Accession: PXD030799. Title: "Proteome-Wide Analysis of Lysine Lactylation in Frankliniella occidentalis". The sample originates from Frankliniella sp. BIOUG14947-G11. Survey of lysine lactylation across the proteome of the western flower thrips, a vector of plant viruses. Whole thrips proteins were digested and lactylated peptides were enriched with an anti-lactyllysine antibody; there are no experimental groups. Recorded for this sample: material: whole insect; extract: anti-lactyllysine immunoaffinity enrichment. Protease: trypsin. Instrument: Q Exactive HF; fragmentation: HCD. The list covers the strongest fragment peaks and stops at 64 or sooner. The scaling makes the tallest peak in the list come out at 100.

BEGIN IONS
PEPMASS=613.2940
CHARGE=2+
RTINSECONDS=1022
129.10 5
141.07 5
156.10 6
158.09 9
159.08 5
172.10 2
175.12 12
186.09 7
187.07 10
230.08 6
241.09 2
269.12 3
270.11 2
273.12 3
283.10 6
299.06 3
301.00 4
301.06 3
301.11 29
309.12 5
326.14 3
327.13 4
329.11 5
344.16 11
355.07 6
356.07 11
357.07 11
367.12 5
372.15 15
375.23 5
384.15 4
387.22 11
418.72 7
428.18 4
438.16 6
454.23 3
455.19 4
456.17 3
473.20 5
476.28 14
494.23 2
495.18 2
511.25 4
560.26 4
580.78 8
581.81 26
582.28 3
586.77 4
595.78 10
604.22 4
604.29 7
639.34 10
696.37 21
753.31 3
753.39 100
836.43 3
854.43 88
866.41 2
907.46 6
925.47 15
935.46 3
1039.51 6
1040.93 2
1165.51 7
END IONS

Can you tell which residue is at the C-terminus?
Residue: arginine (R).

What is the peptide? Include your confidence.
* ADNATGGYTK(lac)R	0.90

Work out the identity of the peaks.
y1-NH3 (158.09), a2 (159.08), y1 (175.12), internal NA (186.09), b2 (187.07), internal DN (230.08), a3 (273.12), b3-H2O (283.10), b3 (301.11), a4 (344.16), b4 (372.15), y2 (375.23), y7-H2O^2 (418.72), y8-H2O^2 (454.23), b5-H2O (455.19), b5-NH3 (456.17), b5 (473.20), y3 (476.28), y9-H2O^2 (511.25), parent-H2O^2 (604.29), y4 (639.34), y5 (696.37), y6 (753.39), y7-H2O (836.43), y7 (854.43), y8-H2O (907.46), y8 (925.47), y9 (1039.51)

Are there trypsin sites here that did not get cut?
No, none.

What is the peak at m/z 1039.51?
Peak at m/z 1039.51, assigned y9: the last 9 residues (NATGGYTKR), charge 1+.

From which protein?
Alpha-crystallin A chain-like (LOC113206544, A0A6J1SGJ6, Frankliniella occidentalis), residues 101 to 111.